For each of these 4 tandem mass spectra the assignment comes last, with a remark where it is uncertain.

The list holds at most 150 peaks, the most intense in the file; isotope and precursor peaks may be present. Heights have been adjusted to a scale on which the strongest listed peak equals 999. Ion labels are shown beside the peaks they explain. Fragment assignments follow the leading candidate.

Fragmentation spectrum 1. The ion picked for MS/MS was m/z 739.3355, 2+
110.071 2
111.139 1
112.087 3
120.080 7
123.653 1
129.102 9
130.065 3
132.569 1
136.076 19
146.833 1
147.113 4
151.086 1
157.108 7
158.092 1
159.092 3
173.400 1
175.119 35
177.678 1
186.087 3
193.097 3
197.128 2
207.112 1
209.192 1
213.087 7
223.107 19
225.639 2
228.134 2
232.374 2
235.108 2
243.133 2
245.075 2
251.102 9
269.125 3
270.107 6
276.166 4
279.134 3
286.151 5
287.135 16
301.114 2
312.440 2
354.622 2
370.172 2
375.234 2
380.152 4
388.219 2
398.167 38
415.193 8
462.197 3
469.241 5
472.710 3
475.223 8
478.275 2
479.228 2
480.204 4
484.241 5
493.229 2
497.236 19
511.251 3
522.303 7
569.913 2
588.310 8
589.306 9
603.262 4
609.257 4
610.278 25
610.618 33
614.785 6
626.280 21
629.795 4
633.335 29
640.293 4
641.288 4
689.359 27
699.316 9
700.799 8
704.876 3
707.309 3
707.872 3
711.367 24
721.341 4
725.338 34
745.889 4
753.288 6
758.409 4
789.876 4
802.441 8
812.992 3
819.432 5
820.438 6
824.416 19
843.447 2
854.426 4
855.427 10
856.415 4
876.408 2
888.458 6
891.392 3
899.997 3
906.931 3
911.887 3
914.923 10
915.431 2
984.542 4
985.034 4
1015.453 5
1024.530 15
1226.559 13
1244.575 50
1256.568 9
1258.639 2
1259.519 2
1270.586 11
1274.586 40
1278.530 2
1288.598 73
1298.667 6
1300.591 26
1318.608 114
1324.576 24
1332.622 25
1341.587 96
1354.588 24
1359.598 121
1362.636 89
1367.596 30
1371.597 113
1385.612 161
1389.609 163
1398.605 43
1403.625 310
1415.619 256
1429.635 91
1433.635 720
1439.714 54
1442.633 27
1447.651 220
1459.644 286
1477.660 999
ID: no peptide assigned

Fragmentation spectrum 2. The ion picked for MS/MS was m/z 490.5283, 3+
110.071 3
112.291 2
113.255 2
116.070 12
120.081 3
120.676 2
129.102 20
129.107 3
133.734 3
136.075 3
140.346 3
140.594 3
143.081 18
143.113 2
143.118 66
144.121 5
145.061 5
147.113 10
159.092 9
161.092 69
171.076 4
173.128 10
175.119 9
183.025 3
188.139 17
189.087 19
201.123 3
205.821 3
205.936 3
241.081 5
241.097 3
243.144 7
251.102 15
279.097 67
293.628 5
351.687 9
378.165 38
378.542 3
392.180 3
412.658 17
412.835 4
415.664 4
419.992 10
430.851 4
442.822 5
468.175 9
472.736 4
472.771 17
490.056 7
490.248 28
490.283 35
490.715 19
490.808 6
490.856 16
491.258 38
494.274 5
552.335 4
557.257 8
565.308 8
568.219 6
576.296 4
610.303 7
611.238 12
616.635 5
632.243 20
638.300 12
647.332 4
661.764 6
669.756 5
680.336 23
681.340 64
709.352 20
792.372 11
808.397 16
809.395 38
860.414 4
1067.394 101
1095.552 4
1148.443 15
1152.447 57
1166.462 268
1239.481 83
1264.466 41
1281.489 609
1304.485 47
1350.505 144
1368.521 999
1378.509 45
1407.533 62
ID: unknown

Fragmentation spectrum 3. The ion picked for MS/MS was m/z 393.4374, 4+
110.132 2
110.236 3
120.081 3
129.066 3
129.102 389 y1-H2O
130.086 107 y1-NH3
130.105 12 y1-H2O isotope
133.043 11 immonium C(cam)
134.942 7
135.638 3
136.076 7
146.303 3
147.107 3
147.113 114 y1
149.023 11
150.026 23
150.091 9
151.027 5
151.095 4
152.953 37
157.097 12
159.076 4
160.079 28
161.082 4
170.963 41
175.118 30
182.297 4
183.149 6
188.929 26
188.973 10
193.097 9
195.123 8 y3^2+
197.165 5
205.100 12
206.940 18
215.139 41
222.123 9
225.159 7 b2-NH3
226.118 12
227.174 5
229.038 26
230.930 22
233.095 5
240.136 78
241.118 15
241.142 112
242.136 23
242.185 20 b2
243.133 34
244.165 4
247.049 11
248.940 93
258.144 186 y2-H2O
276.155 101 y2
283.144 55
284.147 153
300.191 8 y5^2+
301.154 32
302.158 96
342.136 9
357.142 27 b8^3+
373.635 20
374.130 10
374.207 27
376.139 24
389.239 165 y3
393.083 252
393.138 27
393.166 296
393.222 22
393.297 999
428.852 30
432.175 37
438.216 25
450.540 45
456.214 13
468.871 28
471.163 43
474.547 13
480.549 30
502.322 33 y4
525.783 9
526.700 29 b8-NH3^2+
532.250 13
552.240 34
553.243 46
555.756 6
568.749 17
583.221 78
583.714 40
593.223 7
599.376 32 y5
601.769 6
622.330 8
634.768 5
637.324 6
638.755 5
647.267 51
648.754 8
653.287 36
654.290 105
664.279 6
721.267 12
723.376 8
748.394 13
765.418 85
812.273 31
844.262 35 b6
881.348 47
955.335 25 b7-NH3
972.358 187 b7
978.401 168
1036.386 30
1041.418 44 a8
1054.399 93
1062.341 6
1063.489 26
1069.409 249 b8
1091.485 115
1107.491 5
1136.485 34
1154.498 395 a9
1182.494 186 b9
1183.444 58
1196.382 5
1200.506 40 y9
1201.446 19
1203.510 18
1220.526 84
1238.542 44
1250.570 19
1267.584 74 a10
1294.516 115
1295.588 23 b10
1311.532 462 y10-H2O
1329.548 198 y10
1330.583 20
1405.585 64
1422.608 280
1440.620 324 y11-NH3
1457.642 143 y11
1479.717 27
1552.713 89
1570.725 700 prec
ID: LKEC(cam)C(cam)DKPLLEK and a calcium ion in place of two protons (+37.947 Da), position not fixed by the fragments 90%

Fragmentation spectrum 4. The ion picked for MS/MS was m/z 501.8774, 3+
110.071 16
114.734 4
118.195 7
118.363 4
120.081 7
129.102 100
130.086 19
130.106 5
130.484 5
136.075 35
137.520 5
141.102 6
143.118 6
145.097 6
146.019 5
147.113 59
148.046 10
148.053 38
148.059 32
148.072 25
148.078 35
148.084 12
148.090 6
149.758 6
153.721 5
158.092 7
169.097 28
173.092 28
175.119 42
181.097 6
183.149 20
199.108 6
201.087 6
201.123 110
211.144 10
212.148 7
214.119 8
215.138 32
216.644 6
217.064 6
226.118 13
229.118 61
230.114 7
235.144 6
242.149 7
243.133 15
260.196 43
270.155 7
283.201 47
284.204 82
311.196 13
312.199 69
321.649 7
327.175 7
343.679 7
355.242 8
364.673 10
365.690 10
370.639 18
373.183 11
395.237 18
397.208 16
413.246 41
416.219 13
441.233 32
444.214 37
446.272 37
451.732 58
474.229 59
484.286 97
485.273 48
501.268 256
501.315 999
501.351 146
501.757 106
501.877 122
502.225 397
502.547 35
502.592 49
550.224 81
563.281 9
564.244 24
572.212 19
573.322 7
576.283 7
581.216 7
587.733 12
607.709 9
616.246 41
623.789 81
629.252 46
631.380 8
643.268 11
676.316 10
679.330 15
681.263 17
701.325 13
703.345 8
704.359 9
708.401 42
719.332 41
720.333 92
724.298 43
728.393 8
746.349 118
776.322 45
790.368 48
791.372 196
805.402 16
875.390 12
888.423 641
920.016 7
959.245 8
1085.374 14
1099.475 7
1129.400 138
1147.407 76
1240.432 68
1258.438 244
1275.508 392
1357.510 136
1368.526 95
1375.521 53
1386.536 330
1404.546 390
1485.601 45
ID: no confident match

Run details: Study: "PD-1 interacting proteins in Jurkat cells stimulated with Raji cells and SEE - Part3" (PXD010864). This one is from Homo sapiens. Protease used: trypsin. Data were collected on Orbitrap Fusion Lumos. Fragment peaks have been charge-reduced to 1+ wherever their charge could be determined.